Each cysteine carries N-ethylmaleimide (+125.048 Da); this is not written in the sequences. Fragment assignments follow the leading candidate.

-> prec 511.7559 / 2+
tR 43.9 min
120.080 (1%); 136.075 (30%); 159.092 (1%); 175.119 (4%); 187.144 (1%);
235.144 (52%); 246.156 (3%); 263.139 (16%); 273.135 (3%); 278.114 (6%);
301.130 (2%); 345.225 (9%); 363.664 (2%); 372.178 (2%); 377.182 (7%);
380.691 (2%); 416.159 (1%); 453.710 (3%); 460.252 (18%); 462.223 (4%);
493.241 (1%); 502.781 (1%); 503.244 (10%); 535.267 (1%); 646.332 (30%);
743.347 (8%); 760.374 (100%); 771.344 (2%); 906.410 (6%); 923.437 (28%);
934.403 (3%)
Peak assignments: 136.075 imm(Y); 159.092 imm(W); 175.119 y1; 235.144 a2; 246.156 y2; 263.139 b2; 273.135 internal NW-CO; 278.114 internal YN; 301.130 internal NW; 345.225 y3; 372.178 y6-NH3++; 377.182 b3; 380.691 y6++; 416.159 internal NWD; 453.710 y7-NH3++; 460.252 y4; 462.223 y7++; 503.244 precursor-NH3++; 646.332 y5; 743.347 y6-NH3; 760.374 y6; 906.410 y7-NH3; 923.437 y7
Peptide call: VYNWDVAR 99%
Precursor error: -0.9 ppm
Share of listed intensity explained: 96%
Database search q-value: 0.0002
Precursor neutral mass: 1021.497 Da

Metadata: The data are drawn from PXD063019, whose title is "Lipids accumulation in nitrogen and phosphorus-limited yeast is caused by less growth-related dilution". The study's record names Yarrowia lipolytica and Rhodotorula toruloides. Sample conditions: strain: IFO0880; material: cells; method: label-free data-dependent acquisition, Orbitrap Fusion Lumos. Digestion: trypsin. Tandem mass spectra were obtained by HCD.